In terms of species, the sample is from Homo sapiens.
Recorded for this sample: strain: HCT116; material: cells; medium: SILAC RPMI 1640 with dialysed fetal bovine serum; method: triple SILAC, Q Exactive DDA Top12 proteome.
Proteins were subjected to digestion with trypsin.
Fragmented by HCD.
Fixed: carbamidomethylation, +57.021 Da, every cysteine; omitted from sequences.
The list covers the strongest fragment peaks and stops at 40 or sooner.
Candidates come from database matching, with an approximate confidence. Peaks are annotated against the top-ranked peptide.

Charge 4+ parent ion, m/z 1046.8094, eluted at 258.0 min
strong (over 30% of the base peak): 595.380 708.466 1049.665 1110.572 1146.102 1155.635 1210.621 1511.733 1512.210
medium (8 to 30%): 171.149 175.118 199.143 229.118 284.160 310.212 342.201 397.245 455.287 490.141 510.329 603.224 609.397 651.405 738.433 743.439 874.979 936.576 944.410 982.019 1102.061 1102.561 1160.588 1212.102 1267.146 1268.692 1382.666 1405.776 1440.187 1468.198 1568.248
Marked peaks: 175.12 y1 +R; 743.44 y6; 1155.64 y10; 1405.78 y12 +HL; 874.98 y15++ +TLE; 982.02 y17++ +DV; 1110.57 y19++ +QE; 1146.10 y20++ +A; 1210.62 y21++ +E; 1267.15 y22++ +L; 1468.20 y26++; 1511.73 y27++ +S; 1568.25 y28++ +I; 199.14 b2 +VV; 595.38 b6; 708.47 b7 +I; 936.58 b9 +LD; 1049.67 b10 +L; 1102.06 y19-NH3++; 171.15 a2; 229.12 LD internal; 284.16 VSP internal; 310.21 PVL internal; 342.20 ILD internal; 397.25 SPVL internal; 455.29 LILD internal; 651.41 PVLILD internal; 1102.56 y19-NH3++ M+1
Best hit: VVSPVLILDLISGDDDLEAQEDVTLEHLPESVLQDVIR [0.90]
PTMs: none
Formula: C184H303N45O65
Calculated monoisotopic mass: 4183.1788 Da
Backbone bonds with an ion: 17 of 37
Source protein: Exocyst complex component 7 (EXOC7, Q9UPT5)
Position in protein: 164-201
Order taken from the database: S3-L6, L8-D9, G13-D16, Q20-E21, D22-V23, T24-E26, H27-L28, P29-V32, L33-I37